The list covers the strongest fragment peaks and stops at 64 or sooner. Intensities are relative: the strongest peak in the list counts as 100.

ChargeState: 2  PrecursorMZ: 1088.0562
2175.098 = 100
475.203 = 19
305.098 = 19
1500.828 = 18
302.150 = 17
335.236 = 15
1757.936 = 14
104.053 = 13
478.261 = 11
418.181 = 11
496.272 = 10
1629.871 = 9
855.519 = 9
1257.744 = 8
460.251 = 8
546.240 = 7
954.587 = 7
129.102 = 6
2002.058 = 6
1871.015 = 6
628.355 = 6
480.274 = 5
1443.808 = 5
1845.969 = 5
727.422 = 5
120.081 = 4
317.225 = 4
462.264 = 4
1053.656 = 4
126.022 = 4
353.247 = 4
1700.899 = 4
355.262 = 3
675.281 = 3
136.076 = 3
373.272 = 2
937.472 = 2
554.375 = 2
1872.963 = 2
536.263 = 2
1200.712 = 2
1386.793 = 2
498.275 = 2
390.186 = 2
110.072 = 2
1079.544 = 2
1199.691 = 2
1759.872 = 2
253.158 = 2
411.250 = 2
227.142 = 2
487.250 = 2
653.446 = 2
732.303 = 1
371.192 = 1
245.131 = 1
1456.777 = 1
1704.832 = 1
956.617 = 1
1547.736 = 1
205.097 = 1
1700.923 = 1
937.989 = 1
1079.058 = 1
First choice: (+42.01)-MMLGAEGGEGFVVKVRGLPW, 99%
Modifications: acetylation on the N-terminus | Theoretical neutral mass: 2174.1017 Da | Error: -1.7 ppm | Share of listed intensity explained: 72% | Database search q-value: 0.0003 | Protein match: Heterogeneous nuclear ribonucleoprotein H (Hnrnph1, O35737) | Location: 1-20 | Organism: Mus musculus | Measured neutral mass: 2174.098 Da | Stretches of unproven order: R16-L18
Labelled peaks: y1 at 205.097 | y2 at 302.150 | y5 at 628.355 | y6 at 727.422 | y7 at 855.519 | y8 at 954.587 | y9 at 1053.656 | y10 at 1200.712 | y11 at 1257.744 | y12 at 1386.793 | y13 at 1443.808 | y14 at 1500.828 | y15 at 1629.871 | y16 at 1700.923 | y17 at 1757.936 | y18 at 1871.015 | y19 at 2002.058 | b2 at 305.098 | b3 at 418.181 | b4 at 475.203 | b5 at 546.240 | b6 at 675.281 | b7 at 732.303 | a3 at 390.186 | prec-18(2+) at 1079.058 | prec-17(2+) at 1079.544 | prec at 2175.098 | int ML at 245.131 | int LGAE at 371.192 | immonium M at 104.053 | immonium F at 120.081

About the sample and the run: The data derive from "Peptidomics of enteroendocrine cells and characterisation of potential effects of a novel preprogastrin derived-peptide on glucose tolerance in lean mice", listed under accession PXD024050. This one is from Mus musculus. No protease was added before measurement. Mass spectrometer used: Q Exactive.